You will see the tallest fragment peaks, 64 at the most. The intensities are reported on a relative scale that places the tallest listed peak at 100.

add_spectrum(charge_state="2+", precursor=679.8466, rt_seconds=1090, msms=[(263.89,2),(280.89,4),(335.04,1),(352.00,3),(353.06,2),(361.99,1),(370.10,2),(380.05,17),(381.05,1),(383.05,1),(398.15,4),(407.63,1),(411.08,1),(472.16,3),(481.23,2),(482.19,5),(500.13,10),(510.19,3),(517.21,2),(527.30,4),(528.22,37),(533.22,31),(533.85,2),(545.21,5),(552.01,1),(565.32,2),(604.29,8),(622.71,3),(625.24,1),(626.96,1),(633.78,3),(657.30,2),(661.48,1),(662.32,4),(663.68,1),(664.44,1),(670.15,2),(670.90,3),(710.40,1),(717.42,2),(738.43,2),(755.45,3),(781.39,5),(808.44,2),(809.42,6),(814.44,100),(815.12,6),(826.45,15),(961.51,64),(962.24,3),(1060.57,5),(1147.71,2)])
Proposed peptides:
#1 (+57.02)-GPSVFPLAPC(+71.04)SR (0.60)
#2 something else (0.40)
Precursor neutral mass: 1357.679 Da
Interpreted peaks: y4 533.22; y5 604.29; y6 717.42; y7 814.44; y8 961.51; y9 1060.57; y10 1147.71; b4 398.15; b5 545.21; b7 755.45; b8 826.45; b4-H2O 380.05; b5-H2O 527.30; b8-NH3 809.42; prec-H2O 2+ 670.90; b4-H2O isotope 381.05

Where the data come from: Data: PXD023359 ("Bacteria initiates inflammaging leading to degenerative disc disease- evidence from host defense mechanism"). Source species: Homo sapiens. Conditions of this sample: clinical group: normal disc. The enzyme used for digestion was trypsin. Instrument: LTQ Orbitrap Velos (fragmentation by CID). MS2 resolution: low (0.5 m/z tolerance).